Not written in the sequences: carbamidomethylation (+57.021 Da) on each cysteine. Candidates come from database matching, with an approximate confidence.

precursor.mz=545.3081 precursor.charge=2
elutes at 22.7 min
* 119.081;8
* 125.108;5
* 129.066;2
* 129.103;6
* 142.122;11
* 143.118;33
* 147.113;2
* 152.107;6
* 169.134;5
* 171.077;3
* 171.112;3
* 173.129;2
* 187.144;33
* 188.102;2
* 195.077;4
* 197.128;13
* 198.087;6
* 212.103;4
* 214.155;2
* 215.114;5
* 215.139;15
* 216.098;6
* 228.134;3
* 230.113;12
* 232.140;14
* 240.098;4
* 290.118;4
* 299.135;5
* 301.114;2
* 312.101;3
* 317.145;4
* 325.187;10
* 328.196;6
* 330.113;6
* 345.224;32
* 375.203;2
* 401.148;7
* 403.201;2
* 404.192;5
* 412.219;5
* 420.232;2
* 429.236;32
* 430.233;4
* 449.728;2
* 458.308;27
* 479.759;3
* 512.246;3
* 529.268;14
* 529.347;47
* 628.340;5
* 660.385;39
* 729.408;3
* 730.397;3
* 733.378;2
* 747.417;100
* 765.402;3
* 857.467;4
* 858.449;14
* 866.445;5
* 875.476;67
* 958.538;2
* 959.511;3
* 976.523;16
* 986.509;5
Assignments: nothing assigned
Possible peptides: no reliable match

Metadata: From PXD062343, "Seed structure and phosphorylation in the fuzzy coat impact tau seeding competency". The sample was taken from Homo sapiens. Conditions of this sample: treatment: GSK3 beta + SAPK4 (MAPK13) + CK1 delta kinases. Protease: trypsin. How were the spectra acquired? On Orbitrap Exploris 480, using HCD.